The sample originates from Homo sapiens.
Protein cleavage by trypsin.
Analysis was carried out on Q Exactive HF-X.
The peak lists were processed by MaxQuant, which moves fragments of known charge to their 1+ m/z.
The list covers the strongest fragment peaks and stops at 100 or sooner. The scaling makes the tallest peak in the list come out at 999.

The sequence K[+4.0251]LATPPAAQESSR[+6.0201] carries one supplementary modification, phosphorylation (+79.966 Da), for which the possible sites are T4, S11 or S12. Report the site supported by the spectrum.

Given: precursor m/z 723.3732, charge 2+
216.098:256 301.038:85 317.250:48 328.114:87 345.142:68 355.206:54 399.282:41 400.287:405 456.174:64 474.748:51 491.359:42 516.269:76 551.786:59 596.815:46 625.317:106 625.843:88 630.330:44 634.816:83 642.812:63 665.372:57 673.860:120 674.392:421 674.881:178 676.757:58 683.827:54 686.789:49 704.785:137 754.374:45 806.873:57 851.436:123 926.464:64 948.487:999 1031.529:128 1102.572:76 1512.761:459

T4 bears the modification, and the peptide is K[+4.0251]LAT[+79.9663]PPAAQESSR[+6.0201]. Putting the modification on T4 matches y3 at 355.206, y8 at 851.436 and y9 at 948.487; putting it on S11 does not. The assignment to T4 agrees with y3 at 355.206, y8 at 851.436 and y9 at 948.487, while the assignment to S12 does not.

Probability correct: 99%
Peak annotations: y3 355.206; y8 851.436; y9 948.487; y9(2+) 474.748; b3 317.250; y10-H3PO4 1031.529; y10-H3PO4(2+) 516.269; y11-H3PO4 1102.572; y11-H3PO4(2+) 551.786; b4-H3PO4 400.287; prec-H3PO4(2+) 674.392; int QES 345.142